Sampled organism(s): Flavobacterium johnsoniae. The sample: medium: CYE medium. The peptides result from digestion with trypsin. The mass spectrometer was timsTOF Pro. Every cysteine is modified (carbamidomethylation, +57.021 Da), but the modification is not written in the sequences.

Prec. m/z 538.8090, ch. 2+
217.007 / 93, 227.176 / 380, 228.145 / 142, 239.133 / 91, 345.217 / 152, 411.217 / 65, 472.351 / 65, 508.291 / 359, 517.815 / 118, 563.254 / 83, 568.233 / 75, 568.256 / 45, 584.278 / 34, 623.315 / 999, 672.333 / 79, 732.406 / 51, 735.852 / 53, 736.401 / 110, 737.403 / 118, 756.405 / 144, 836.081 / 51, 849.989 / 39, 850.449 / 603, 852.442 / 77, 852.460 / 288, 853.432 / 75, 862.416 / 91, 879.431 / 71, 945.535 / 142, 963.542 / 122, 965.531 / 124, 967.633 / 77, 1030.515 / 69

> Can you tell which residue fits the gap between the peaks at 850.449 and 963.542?
The peaks are 113.093 apart, matching leucine or isoleucine (L/I) with residue mass 113.084.

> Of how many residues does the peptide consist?
A total of 9 residues.

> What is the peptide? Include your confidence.
ILNIDYGIR, 0.99

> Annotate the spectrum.
mz,ion
623.315,y5
850.449,y7
227.176,b2
508.291,y4
945.535,y8-H2O
963.542,y8
736.401,y6
732.406,b6

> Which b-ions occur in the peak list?
b2 and b6.